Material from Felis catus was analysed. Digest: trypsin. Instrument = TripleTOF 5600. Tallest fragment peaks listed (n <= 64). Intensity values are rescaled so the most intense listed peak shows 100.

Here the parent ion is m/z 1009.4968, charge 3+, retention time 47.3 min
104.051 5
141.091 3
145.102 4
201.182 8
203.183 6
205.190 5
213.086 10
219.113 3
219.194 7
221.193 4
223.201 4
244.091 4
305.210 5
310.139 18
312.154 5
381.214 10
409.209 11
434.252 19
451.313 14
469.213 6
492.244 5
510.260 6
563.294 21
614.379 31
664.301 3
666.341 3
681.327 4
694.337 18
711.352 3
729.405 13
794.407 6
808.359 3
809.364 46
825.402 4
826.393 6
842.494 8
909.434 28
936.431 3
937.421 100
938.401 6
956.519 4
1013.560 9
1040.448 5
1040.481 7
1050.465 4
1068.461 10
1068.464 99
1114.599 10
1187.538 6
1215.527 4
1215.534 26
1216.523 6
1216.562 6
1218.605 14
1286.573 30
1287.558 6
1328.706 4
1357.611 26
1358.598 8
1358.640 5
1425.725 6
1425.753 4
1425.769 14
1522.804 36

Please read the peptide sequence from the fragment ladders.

Precursor m/z 1009.4968 at 3+ works out to 3025.469 Da neutral mass.

y series, reading in from the C-terminus, initial value water plus a proton (19.018):
y1 451.313: +432.295 = K(+304.21)
y2 614.379: +163.066 = Y
y3 729.405: +115.026 = D
y4 842.494: +113.089 = L/I
y5 956.519: +114.025 = N
y6 1013.560: +57.041 = G
y7 1114.599: +101.039 = T
y9 1328.706: +214.107 = tentatively D + V, order unknown
y10 1425.753: +97.047 = P
y11 1522.804: +97.051 = P
Mass difference, last y ion to MH+: 1503.67 = a gap, not read here

b series (read from the N-terminus; start 1.007, a proton):
b1 434.252: +433.245 = E with the terminal +304.21
b2 563.294: +129.042 = E
b3 694.337: +131.043 = M
b4 809.364: +115.027 = D
b5 937.421: +128.057 = Q
b6 1068.464: +131.043 = M
b7 1215.534: +147.070 = F
b8 1286.573: +71.039 = A
b9 1357.611: +71.038 = A

From b 1357.611, y 1522.804 and the neutral mass: 147.07 = F

What the steps support is (itraq8)-EEMDQMFAAFPP{214.107}TGNLDYK(itraq8); they leave the rest open. Each L may be isoleucine.

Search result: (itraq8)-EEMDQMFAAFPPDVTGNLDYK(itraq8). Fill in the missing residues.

Gap 214.107 -> DV (214.095)
The whole peptide comes to 3025.466 Da, against 3025.469 measured.

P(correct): 99%
Annotation:
- 104.05: immonium M
- 213.09: int(PD)
- 219.11: int(FA)
- 244.09: int(DQ)
- 305.21: whole tag
- 310.14: int(PPD)
- 312.15: int(PDV)
- 409.21: int(PPDV)
- 434.25: b1
- 451.31: y1
- 563.29: b2
- 614.38: y2
- 666.34: a3
- 694.34: b3
- 729.41: y3
- 809.36: b4
- 842.49: y4
- 937.42: b5
- 956.52: y5
- 1013.56: y6
- 1050.47: b6-H2O
- 1068.46: b6
- 1114.60: y7
- 1187.54: a7
- 1215.53: b7
- 1286.57: b8
- 1328.71: y9
- 1357.61: b9
- 1425.75: y10
- 1522.80: y11